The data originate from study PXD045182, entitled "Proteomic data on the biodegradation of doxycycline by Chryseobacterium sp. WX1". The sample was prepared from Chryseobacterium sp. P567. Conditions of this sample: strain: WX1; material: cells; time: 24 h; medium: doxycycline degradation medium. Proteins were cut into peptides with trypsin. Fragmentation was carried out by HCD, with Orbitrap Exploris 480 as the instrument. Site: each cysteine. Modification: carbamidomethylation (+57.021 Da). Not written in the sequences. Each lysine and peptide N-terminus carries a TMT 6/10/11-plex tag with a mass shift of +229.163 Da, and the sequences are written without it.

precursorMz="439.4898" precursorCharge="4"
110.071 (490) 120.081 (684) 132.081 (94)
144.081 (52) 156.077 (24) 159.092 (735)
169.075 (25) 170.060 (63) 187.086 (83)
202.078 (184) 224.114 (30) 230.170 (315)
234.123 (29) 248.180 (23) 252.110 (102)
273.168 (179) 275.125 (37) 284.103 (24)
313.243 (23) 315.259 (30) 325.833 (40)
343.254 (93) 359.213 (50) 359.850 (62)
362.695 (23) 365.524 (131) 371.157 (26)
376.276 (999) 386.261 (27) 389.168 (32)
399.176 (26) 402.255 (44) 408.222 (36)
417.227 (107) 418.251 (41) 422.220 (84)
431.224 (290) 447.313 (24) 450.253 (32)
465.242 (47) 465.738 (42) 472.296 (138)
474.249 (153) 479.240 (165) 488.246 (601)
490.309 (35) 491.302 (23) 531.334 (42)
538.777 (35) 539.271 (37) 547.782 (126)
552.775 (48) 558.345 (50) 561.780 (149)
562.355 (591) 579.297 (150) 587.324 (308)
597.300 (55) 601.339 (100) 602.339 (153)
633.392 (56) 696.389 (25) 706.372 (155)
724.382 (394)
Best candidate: IEN[Deamidated]HHNFAWK
Chance of being right: 0.99
Runners-up: none in contention
Mods: deamidation on N3; Share of listed intensity explained: 76%; Observed mass: 1753.930 Da; Order not fixed by the main ion series: none
Peak annotations:
mz,ion
110.071,immonium H
120.081,immonium F
159.092,immonium W
224.114,internal HN-CO
230.170,cleaved tag
252.110,internal HN
273.168,y2-NH3 2+
275.125,internal HH
315.259,a1
325.833,b6 3+
343.254,b1
362.695,b4 2+
376.276,y1
389.168,internal HHN
399.176,internal HNF
422.220,b5-H2O 2+
431.224,b5 2+
472.296,b2
479.240,b6-H2O 2+
488.246,b6 2+
552.775,b7-H2O 2+
561.780,b7 2+
562.355,y2
587.324,b3
597.300,b8 2+
633.392,y3
696.389,a4
706.372,b4-H2O
724.382,b4